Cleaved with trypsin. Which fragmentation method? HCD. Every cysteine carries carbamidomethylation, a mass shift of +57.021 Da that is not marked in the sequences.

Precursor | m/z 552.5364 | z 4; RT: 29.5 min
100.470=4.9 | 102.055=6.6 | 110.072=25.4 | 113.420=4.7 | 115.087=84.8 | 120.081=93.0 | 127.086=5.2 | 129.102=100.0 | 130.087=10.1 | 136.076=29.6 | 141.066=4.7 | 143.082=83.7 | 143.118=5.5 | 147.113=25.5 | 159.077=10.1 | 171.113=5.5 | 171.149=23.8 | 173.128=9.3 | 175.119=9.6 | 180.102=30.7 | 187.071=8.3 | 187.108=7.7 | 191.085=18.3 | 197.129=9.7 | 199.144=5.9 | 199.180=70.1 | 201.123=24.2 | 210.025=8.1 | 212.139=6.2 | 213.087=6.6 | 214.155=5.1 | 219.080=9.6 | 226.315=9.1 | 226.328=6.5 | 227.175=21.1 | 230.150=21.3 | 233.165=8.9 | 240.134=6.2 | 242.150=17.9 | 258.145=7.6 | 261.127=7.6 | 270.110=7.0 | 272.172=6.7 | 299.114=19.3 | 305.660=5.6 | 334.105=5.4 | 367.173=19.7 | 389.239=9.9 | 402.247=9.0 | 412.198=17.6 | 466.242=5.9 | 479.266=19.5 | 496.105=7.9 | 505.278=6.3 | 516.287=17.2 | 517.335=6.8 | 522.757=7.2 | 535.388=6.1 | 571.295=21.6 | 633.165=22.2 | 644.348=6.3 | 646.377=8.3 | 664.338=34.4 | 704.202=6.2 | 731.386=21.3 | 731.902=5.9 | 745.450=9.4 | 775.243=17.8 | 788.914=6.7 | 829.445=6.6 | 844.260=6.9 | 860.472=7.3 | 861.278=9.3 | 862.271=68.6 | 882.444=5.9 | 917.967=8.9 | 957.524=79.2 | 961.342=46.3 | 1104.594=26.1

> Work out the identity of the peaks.
y1 +K 147.113
y3 +LE 389.239
y4 +K 517.335
y5 +E 646.377
y6 +V 745.450
y7 +D 860.472
y8 +P 957.524
y8 2+ 479.266
y9 +F 1104.594
y14 2+ 788.914
b2 +IL 227.175
y1-H2O 129.102
y1-NH3 130.087
y2-H2O 258.145
a2 199.180
int(M(ox)AD) 334.105
imm. E 102.055
imm. F 120.081

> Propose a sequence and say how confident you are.
ILM(ox)ADADGATKFPDVEKLEK [99%]

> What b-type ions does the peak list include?
b2.

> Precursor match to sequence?
The calculated value is m/z 552.5371, and the resulting error is -1.2 ppm.